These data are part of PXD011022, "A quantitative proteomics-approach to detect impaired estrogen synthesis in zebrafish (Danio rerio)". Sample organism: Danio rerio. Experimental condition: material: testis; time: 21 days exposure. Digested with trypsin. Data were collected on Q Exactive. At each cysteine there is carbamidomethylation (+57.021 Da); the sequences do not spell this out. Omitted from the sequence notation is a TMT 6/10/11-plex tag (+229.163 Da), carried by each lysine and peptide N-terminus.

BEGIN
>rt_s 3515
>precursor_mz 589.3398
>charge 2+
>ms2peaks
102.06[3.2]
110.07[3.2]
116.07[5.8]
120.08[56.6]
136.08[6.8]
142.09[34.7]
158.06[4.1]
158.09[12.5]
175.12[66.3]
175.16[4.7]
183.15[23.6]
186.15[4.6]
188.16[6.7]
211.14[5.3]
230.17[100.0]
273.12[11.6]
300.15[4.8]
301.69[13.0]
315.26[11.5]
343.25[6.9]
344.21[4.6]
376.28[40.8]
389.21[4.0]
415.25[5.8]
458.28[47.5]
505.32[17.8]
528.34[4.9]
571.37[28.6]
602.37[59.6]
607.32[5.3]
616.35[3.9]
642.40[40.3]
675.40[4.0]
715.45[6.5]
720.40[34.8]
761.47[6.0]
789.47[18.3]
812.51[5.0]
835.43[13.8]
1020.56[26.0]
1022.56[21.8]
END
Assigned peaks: {"120.08": "immonium F", "158.09": "y1-NH3", "175.12": "y1", "230.17": "tag ion", "273.12": "y2-NH3", "300.15": "internal DLA", "315.26": "a1", "343.25": "b1", "389.21": "y3", "458.28": "b2", "571.37": "b3", "607.32": "y5", "642.40": "b4", "720.40": "y6", "761.47": "a5", "789.47": "b5", "835.43": "y7"}
Rank 1: IDLAFVDR
Estimated confidence: 0.99
Modifications: only the fixed ones
Chemical formula: C51[13C]4H89N12[15N]O15
Calculated monoisotopic mass: 1176.6706 Da
Mass error: -4.7 ppm
Share of listed intensity explained: 60%
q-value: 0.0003
Organism: Danio rerio
Measured neutral mass: 1176.665 Da
Stretches of unproven order: V6-D7